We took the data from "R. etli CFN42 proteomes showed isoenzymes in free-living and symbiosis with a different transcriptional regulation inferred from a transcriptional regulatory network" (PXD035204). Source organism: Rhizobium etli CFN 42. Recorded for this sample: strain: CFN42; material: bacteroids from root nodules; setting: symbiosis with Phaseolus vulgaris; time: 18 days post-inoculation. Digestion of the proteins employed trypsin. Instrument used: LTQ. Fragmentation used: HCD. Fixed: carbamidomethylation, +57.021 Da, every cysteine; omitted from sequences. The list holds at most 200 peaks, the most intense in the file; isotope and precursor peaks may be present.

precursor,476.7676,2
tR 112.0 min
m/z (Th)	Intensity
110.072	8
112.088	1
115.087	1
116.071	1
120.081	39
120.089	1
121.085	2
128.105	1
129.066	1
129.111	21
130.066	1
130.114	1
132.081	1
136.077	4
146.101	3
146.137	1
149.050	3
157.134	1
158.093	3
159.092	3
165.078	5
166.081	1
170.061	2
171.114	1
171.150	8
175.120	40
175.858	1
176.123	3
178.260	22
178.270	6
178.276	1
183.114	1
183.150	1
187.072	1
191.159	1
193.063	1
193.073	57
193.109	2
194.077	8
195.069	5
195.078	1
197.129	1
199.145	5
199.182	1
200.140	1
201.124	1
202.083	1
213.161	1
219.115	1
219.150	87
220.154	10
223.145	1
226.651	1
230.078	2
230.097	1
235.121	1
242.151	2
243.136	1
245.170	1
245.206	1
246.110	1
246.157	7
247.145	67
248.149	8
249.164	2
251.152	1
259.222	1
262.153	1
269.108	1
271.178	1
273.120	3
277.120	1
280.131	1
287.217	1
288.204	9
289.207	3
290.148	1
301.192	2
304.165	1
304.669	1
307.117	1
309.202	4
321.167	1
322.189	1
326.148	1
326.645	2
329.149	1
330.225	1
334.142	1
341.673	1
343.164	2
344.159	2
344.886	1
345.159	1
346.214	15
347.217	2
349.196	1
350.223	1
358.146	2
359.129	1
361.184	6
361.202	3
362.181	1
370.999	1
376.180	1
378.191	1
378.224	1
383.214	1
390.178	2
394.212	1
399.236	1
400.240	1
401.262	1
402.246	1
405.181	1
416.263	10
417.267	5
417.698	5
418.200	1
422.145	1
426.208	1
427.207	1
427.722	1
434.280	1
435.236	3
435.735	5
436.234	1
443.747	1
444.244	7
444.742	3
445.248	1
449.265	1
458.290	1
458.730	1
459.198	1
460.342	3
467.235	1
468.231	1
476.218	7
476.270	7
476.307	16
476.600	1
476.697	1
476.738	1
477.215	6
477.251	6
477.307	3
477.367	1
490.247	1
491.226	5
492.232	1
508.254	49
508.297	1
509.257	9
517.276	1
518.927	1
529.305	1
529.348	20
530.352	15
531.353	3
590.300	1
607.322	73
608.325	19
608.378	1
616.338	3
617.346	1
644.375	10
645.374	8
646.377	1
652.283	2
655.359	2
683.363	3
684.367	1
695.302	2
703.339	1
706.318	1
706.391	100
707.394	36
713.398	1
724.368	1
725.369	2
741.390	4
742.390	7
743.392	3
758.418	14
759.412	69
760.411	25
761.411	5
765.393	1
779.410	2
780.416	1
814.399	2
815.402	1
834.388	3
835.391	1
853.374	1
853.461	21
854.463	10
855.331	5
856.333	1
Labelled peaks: 112.088 = Imm-R-NH3, 120.081 = Imm-F, 121.085 = Imm-F 13C, 158.093 = y1-NH3, 171.150 = int VV-CO, 175.120 = y1, 176.123 = y1 13C, 187.072 = int AD, 199.145 = int VV, 219.115 = int FA, 219.150 = a2, 220.154 = a2 13C, 247.145 = b2, 248.149 = b2 13C, 273.120 = y2-NH3, 290.148 = y2, 304.165 = y5++, 304.669 = y5++ 13C, 334.142 = int FAD, 344.159 = y3-NH3, 345.159 = y3-NH3 13C, 346.214 = b3, 347.217 = b3 13C, 361.184 = y3, 490.247 = y4-H2O, 491.226 = y4-NH3, 492.232 = y4-NH3 13C, 508.254 = y4, 509.257 = y4 13C, 590.300 = y5-NH3, 607.322 = y5, 608.325 = y5 13C, 706.391 = y6, 707.394 = y6 13C, 853.461 = y7, 854.463 = y7 13C
Putative peptide: VFVVFADR
Confidence: 99%
Other possibilities: none in contention
Mods: none | Precursor mass error: +3.0 ppm | Share of listed intensity explained: 53% | Bonds covered: 7 of 7 | From protein: Hypothetical conserved protein (RHE_CH00727, Q2KC94) | Organism: Rhizobium etli | Precursor neutral mass: 951.521 Da | Residues whose order the peaks leave open: none